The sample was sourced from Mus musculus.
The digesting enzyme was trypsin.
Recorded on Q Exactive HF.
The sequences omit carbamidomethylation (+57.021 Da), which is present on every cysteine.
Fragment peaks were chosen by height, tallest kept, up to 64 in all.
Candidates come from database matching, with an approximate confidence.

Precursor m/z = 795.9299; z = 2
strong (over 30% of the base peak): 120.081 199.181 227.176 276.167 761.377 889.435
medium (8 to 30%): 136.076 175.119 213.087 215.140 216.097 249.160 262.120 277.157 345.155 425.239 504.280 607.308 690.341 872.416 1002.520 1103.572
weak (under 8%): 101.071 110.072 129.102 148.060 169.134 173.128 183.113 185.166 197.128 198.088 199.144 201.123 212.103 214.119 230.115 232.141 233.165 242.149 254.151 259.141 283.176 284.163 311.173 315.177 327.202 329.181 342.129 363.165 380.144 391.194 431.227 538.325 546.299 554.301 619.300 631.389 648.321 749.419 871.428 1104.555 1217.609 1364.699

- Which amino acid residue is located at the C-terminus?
  That is arginine (R).

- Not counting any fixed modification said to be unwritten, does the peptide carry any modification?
  Modifications to report: none.

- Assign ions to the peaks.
  - 175.12: y1
- 276.17: y2
- 391.19: y3
- 504.28: y4
- 619.30: y5
- 690.34: y6
- 761.38: y7
- 889.44: y8
- 1002.52: y9
- 1103.57: y10
- 1217.61: y11
- 227.18: b2
- 259.14: y2-NH3
- 871.43: y8-H2O
- 872.42: y8-NH3
- 199.18: a2
- 197.13: internal TI-H2O
- 198.09: internal NT-H2O
- 215.14: internal TI
- 216.10: internal NT
- 242.15: internal IQ
- 262.12: internal FN
- 311.17: internal NTI-H2O
- 329.18: internal NTI
- 345.16: internal FNT-H2O
- 363.17: internal FNT
- 101.07: Q immonium
- 120.08: F immonium

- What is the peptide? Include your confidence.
  1) LLFNTIQAADIDTR: 99%

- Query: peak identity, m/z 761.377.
  The signal at m/z 761.377 corresponds to y7, namely the last 7 residues (AADIDTR), charge 1+.